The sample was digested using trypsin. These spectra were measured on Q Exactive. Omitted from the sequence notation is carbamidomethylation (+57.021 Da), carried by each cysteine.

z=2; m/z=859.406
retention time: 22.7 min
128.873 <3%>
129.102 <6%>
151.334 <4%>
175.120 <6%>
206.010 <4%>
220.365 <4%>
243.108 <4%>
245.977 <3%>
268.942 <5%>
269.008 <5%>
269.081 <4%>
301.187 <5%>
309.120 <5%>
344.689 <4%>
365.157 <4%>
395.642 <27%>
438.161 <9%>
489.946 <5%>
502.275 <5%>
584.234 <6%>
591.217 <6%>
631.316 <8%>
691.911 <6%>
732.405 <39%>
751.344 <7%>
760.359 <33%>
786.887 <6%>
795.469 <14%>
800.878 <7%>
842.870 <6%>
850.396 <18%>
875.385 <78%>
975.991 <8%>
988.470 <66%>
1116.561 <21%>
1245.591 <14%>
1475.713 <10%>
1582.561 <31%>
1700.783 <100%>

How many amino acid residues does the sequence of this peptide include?
14 residues.

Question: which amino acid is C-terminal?
R = arginine.

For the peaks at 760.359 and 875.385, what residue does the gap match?
Peak-to-peak difference 115.026; matches aspartate (D), residue mass 115.027.

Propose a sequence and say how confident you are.
1. QNTEEKIDEENNVR (prob. 0.99)

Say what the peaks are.
175.12: y1
243.11: b2
502.28: y4
584.23: b5-H2O
631.32: y5
760.36: y6
850.40: precursor-H2O^2
875.39: y7
988.47: y8
1116.56: y9
1245.59: y10
1475.71: y12

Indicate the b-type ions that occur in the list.
b2.

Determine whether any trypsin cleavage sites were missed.
It contains 1, located after K6.

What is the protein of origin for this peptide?
FtsK/SpoIIIE family protein (TPHV1_30172, A0A0B7GXG1, Treponema phagedenis), residues 443 to 456; it is shared, with other genes numbering 1.